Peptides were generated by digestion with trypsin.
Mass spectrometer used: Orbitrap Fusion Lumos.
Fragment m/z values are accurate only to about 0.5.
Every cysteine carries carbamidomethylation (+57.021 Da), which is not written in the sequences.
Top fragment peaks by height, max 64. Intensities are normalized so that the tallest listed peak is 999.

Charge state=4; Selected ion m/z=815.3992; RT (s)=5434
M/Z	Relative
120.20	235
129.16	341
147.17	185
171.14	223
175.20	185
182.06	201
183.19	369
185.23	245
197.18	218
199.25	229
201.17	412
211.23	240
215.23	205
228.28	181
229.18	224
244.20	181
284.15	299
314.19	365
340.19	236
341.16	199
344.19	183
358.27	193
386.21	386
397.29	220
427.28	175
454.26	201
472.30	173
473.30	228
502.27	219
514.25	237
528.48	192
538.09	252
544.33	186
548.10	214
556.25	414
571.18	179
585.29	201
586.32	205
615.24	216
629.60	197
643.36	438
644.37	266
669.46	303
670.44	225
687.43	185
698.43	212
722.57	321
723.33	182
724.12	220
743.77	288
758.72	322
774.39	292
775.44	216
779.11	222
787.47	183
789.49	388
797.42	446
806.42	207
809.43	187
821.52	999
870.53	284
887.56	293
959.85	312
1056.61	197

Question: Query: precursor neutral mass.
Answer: The m/z less the proton mass (1.00728), all multiplied by 4, is 3257.568 Da.

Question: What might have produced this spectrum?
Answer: EVEVKPTDQM(+15.99)CNGLPVM(+15.99)EIWGWIKPNR
P(correct): 99%

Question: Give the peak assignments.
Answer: 175.20 is y1, 386.21 is y3, 514.25 is y4, 314.19 is y5++, 870.53 is y7, 1056.61 is y8, 821.52 is y13++, 229.18 is b2, 358.27 is b3, 585.29 is b5, 809.43 is b14++, 340.19 is b3-H2O, 201.17 is a2

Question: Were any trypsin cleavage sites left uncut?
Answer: No, none.

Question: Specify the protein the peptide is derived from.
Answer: Putative virion structural protein 23 (SPN3US_0245, G5DEY8), residues 107 to 133.